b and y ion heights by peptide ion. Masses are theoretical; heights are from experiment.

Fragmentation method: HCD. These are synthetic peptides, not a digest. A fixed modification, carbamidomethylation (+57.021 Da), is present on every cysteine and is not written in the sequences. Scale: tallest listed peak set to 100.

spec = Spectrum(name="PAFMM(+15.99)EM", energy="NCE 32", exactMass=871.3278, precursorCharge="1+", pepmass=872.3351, mz=np.array([169.097,316.166,426.136,447.206,557.177,594.241,704.245,723.284]), intensity=np.array([52.0,100.0,38.0,22.0,12.0,9.0,6.0,11.0]), annotation=["b2","b3","y3","b4","y4","b5","y5","b6"])

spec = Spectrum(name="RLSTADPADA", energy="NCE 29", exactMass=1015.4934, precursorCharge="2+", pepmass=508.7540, mz=np.array([205.082,322.672,357.224,371.198,373.172,406.717,458.272,464.230,529.309,644.336,741.389,812.426,927.453]), intensity=np.array([24.0,3.0,1.0,16.0,12.0,2.0,2.0,1.0,9.0,100.0,2.0,31.0,6.0]), annotation=["y2","b6 2+","b3","b7 2+","y4","b8 2+","b4","b9 2+","b5","b6","b7","b8","b9"])

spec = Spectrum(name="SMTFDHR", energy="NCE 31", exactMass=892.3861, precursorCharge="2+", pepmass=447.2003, mz=np.array([175.119,219.080,287.640,312.178,320.127,338.164,403.684,427.205,574.273,675.321,806.361]), intensity=np.array([22.0,25.0,6.0,57.0,5.0,25.0,6.0,26.0,41.0,100.0,2.0]), annotation=["y1","b2","y4 2+","y2","b3","y5 2+","y6 2+","y3","y4","y5","y6"])

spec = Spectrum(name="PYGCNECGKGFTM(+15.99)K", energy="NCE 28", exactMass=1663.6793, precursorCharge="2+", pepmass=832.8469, mz=np.array([261.123,294.148,318.145,395.196,478.175,592.218,599.286,702.789,721.261,759.794,784.321,881.292,944.433,1066.408,1073.475,1187.518,1270.498,1347.549,1371.546,1404.570]), intensity=np.array([29.0,26.0,23.0,28.0,18.0,10.0,36.0,100.0,26.0,17.0,52.0,14.0,26.0,30.0,16.0,22.0,21.0,10.0,14.0,33.0]), annotation=["b2","y2","b3","y3","b4","b5","y5","y12 2+","b6","b13 2+","y13 2+","b7","y8","b9","y9","y10","b11","y11","b12","y12"])

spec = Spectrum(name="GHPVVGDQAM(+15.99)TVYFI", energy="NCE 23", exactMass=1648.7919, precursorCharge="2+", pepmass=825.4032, mz=np.array([132.102,195.088,279.170,391.209,442.234,490.277,504.732,541.302,555.256,604.790,642.350,662.326,686.322,759.856,789.385,790.384,861.421,1008.457,1109.504,1208.573,1371.636]), intensity=np.array([2.0,8.0,73.0,7.0,43.0,9.0,6.0,3.0,20.0,65.0,4.0,6.0,100.0,65.0,3.0,5.0,8.0,11.0,10.0,71.0,43.0]), annotation=["y1","b2","y2","b4","y3","b5","b10 2+","y4","b11 2+","b12 2+","y5","b7","b13 2+","b14 2+","y6","b8","b9","b10","b11","b12","b13"])

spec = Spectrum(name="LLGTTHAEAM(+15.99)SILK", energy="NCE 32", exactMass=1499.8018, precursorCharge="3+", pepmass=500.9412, mz=np.array([147.113,227.175,260.197,373.281,460.313,508.266,558.790,607.348,609.313,637.824,678.385,694.366,807.428,878.465,1116.572,1128.535,1241.620]), intensity=np.array([19.0,21.0,22.0,2.0,5.0,36.0,15.0,3.0,7.0,100.0,8.0,42.0,14.0,26.0,1.0,4.0,2.0]), annotation=["y1","b2","y2","y3","y4","y9 2+","y10 2+","y5","y11 2+","y12 2+","y6","y13 2+","y7","y8","y10","b11","b12"])

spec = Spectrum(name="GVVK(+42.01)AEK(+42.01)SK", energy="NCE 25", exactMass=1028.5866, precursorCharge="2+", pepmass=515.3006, mz=np.array([147.113,157.097,234.145,256.166,387.721,404.250,426.271,437.256,486.790,497.308,533.293,604.330,626.351,774.436,796.456,873.504,883.488]), intensity=np.array([6.0,16.0,8.0,13.0,18.0,8.0,11.0,100.0,3.0,7.0,18.0,63.0,2.0,53.0,3.0,36.0,3.0]), annotation=["y1","b2","y2","b3","y6 2+","y3","b4","y7 2+","y8 2+","b5","y4","y5","b6","y6","b7","y7","b8"])

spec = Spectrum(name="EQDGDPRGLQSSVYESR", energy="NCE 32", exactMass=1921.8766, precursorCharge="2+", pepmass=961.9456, mz=np.array([175.119,262.151,689.857,775.882,1125.553]), intensity=np.array([2.0,8.0,100.0,3.0,3.0]), annotation=["y1","y2","y12 2+","y14 2+","y10"])

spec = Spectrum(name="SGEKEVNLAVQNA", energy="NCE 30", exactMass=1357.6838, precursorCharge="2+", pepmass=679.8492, mz=np.array([145.061,204.098,274.103,332.156,372.680,402.198,429.222,431.225,464.740,502.262,514.275,531.241,578.304,630.309,635.325,729.389,744.352,857.436,928.473,1027.542,1155.600]), intensity=np.array([8.0,51.0,4.0,50.0,8.0,8.0,47.0,12.0,54.0,4.0,11.0,18.0,10.0,31.0,17.0,8.0,44.0,52.0,100.0,70.0,22.0]), annotation=["b2","y2","b3","y3","b7 2+","b4","b8 2+","y4","b9 2+","y5","b10 2+","b5","b11 2+","b6","b12 2+","y7","b7","b8","b9","b10","b11"])

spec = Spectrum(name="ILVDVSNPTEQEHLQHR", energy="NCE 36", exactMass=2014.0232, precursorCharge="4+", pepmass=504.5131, mz=np.array([175.119,227.175,312.178,326.244,345.693,410.215,425.546,440.236,441.271,474.244,538.765,540.339,553.320,589.289,637.815,690.379,694.837,738.353,787.887,819.422,845.401,947.481,1076.523,1177.571,1274.624]), intensity=np.array([45.0,59.0,32.0,6.0,15.0,4.0,23.0,52.0,24.0,9.0,28.0,3.0,47.0,60.0,100.0,47.0,5.0,8.0,2.0,27.0,1.0,21.0,13.0,9.0,7.0]), annotation=["y1","b2","y2","b3","y5 2+","y6 2+","y10 3+","y3","b4","y7 2+","y8 2+","b5","y4","y9 2+","y10 2+","y5","y11 2+","y12 2+","y13 2+","y6","y14 2+","y7","y8","y9","y10"])

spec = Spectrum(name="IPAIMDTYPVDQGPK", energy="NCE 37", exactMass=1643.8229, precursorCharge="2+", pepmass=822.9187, mz=np.array([147.113,211.144,244.166,282.181,301.187,395.265,429.246,544.273,641.333,643.341,740.394,903.457,1004.505,1119.532,1250.572,1363.656,1434.693,1531.746]), intensity=np.array([7.0,35.0,14.0,88.0,25.0,9.0,36.0,28.0,2.0,5.0,100.0,19.0,20.0,24.0,28.0,9.0,8.0,1.0]), annotation=["y1","b2","y2","b3","y3","b4","y4","y5","b6","y6","y7","y8","y9","y10","y11","y12","y13","y14"])